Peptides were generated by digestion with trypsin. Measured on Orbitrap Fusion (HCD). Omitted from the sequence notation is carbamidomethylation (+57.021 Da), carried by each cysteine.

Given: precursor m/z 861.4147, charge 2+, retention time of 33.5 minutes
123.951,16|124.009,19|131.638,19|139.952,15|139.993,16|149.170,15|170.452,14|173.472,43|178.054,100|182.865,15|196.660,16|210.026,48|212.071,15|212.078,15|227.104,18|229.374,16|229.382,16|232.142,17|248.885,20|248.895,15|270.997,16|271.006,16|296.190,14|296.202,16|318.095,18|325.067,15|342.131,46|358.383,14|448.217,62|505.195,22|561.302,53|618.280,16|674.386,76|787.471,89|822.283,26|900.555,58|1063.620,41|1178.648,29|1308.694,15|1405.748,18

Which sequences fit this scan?
SDDPEDYIILLSEGR - 99%

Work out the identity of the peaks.
  227.104 internal-PE
  232.142 y2
  318.095 b3
  342.131 internal-DPE
  448.217 y4
  505.195 internal-PEDY
  561.302 y5
  618.280 internal-PEDYI
  674.386 y6
  787.471 y7
  822.283 b7
  900.555 y8
  1063.620 y9
  1178.648 y10

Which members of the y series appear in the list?
y2, y4, y5, y6, y7, y8, y9 and y10.